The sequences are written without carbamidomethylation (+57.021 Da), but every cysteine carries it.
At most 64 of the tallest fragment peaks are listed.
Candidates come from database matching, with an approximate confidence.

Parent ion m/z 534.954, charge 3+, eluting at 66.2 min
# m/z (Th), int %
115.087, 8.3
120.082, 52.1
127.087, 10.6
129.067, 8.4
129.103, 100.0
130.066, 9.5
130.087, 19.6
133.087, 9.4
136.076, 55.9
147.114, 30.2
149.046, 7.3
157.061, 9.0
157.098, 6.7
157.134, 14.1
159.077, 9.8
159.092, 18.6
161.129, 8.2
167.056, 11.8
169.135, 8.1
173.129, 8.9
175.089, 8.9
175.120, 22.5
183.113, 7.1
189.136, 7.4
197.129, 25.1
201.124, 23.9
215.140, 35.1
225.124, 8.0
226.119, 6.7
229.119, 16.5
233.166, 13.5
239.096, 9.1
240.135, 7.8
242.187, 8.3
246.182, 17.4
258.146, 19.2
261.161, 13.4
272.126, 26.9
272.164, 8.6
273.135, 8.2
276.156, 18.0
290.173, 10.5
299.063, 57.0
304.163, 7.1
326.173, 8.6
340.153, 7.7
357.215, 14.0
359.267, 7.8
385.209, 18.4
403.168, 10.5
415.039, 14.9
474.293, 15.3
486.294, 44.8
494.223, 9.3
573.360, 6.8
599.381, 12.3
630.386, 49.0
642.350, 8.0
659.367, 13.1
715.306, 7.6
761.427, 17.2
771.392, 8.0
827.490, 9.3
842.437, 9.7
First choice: LKLDGDEAMGVDIVK, 99%
Modifications: none
Molecular formula: C69H119N17O24S
Calculated mass: 1601.8335 Da
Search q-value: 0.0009
Ions assigned:
| m/z | ion |
|---|---|
| 129.10 | y1-H2O+ |
| 630.39 | y6+ |
| 147.11 | y1+ |
| 130.09 | y1-NH3+ |
| 246.18 | y2+ |
| 761.43 | y7+ |
| 474.29 | y4+ |
| 842.44 | b8+ |
| 242.19 | b2+ |
| 169.14 | b3-H2O++ |
| 642.35 | b6+ |
| 771.39 | b7+ |
| 359.27 | y3+ |
| 573.36 | y5+ |

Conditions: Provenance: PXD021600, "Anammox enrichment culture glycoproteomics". Organisms in this study: Candidatus Kuenenia stuttgartensis and Candidatus Brocadia sapporoensis. Conditions of this sample: material: enrichment culture biomass. The digestion used trypsin. Fragmentation: HCD; instrument: Q Exactive.